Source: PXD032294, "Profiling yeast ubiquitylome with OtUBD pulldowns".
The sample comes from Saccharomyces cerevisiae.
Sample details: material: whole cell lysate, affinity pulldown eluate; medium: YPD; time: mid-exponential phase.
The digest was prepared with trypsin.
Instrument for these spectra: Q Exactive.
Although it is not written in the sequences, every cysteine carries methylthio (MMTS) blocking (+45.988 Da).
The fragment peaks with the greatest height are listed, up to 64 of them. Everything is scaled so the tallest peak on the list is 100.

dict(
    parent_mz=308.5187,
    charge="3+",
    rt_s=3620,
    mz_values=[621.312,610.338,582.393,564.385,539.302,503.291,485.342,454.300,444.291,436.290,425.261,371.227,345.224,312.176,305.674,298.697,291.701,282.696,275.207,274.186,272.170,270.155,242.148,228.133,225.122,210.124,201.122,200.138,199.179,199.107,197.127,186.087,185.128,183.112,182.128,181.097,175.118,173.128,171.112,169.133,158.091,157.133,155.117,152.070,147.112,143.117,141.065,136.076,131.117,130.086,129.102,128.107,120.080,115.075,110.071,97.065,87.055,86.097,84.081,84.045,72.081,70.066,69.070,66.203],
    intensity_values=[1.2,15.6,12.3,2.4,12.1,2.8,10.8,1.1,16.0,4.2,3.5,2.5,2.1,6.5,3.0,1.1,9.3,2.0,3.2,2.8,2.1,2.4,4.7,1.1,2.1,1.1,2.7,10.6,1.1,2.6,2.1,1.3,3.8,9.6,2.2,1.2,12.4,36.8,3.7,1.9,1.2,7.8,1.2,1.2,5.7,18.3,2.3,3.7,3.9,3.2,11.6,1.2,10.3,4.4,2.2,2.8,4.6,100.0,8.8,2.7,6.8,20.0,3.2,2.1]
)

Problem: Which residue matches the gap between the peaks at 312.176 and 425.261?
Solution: The observed gap, 113.085, agrees with the residue mass of leucine or isoleucine (L/I), 113.084.

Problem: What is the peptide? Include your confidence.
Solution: SLIANIHR
Confidence: near certain
Not ruled out: none

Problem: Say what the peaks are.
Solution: imm L/I (86.097) | imm N (87.055) | imm H (110.071) | internal-IA-28 (157.133) | y1-17 (158.091) | a2 (173.128) | y1 (175.118) | b2-18 (183.112) | internal-IA (185.128) | internal-AN (186.087) | internal-NI-28 (200.138) | b2 (201.122) | internal-NI (228.133) | y4(2+) (270.155) | y5(2+) (305.674) | y2 (312.176) | y3 (425.261) | y4 (539.302) | y5 (610.338)

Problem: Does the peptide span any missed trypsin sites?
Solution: None present.